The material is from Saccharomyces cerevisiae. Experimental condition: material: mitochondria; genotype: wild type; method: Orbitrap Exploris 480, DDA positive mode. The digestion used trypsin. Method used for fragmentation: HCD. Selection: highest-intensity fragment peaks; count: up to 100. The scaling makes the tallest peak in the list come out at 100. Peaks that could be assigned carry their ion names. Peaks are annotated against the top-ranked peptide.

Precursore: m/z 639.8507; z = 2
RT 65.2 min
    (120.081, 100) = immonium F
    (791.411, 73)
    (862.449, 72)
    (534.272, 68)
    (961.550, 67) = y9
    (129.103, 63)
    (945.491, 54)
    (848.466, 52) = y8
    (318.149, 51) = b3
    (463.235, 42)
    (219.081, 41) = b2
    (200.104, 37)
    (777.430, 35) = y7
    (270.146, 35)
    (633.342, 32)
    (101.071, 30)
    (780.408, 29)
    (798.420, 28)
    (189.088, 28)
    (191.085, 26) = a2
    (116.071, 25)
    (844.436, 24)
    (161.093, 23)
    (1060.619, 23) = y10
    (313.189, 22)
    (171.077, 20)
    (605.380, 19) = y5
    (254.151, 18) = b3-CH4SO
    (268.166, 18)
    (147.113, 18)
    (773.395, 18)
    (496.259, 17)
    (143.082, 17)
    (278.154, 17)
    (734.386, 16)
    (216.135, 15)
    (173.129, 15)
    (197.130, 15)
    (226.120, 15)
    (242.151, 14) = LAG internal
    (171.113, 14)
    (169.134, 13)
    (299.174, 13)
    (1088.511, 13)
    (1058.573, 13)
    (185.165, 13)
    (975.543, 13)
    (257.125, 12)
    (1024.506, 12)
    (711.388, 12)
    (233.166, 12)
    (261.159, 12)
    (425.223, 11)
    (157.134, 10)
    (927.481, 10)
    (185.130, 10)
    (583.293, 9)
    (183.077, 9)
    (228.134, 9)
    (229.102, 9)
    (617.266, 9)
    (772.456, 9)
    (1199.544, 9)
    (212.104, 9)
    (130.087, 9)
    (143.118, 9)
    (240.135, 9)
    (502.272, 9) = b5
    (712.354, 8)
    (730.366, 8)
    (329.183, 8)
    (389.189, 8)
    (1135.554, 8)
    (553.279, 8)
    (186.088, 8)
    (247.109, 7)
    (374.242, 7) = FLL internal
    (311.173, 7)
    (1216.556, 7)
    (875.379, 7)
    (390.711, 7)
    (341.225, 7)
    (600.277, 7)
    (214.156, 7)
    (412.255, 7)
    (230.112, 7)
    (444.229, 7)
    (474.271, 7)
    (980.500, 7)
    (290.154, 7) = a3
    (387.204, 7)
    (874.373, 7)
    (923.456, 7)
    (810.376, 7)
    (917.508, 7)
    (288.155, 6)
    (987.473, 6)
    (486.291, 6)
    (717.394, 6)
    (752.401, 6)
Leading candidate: M[+15.9949]AVLAGDFLLGR - 0.90
Mods: oxidation on M1 | Mass error: +5.2 ppm | Intensity explained: 25% | Bond coverage: 5 of 11 | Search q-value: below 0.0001 | Protein: Hexaprenyl pyrophosphate synthase, mitochondrial (COQ1, P18900) | Protein positions: 216-227 | Taxon: Saccharomyces cerevisiae